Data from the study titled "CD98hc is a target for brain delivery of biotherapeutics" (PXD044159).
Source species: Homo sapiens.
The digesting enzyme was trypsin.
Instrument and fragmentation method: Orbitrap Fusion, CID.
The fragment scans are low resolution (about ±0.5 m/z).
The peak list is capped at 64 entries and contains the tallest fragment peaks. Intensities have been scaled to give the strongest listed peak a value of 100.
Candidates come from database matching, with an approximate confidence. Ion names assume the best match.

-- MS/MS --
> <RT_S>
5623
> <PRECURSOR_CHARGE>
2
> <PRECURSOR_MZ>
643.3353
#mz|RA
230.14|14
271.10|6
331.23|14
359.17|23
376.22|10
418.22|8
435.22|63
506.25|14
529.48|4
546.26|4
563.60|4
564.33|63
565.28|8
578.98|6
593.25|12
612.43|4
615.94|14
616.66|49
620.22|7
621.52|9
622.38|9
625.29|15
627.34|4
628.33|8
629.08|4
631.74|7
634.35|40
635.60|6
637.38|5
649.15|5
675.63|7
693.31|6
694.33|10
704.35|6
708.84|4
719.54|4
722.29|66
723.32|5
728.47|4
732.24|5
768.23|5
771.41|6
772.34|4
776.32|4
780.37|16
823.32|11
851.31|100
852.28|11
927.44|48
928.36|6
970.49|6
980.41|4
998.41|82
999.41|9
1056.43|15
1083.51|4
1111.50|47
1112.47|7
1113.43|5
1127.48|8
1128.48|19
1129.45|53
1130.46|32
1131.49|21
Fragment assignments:
m/z 435.22: y(3)
m/z 564.33: y(4)
m/z 693.31: y(5)
m/z 780.37: y(6)
m/z 927.44: y(7)
m/z 359.17: b(1)
m/z 506.25: b(2)
m/z 593.25: b(3)
m/z 722.29: b(4)
m/z 851.31: b(5)
m/z 998.41: b(6)
m/z 1111.50: b(7)
m/z 271.10: y(2)-17
m/z 418.22: y(3)-17
m/z 546.26: y(4)-18
m/z 704.35: b(4)-18
m/z 980.41: b(6)-18
m/z 331.23: a(1)
m/z 694.33: a(4)
m/z 823.32: a(5)
m/z 970.49: a(6)
m/z 1083.51: a(7)
m/z 634.35: parent-18^2+
m/z 723.32: b(4) iso1
m/z 852.28: b(5) iso1
m/z 928.36: y(7) iso1
m/z 999.41: b(6) iso1
m/z 1112.47: b(7) iso1
Plausible peptides:
1. (tmt)-EFSEQ(deam)FIR, firm
Formula: C56[13C]4H89N12[15N]O18
Precursor mass error: +0.6 ppm
Matched intensity: 64%
Bond coverage: 7 of 7
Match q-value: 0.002
From protein: Collagen alpha-1(XXI) chain (COL21A1, Q96P44)
Location: 787-794
Order taken from the database: none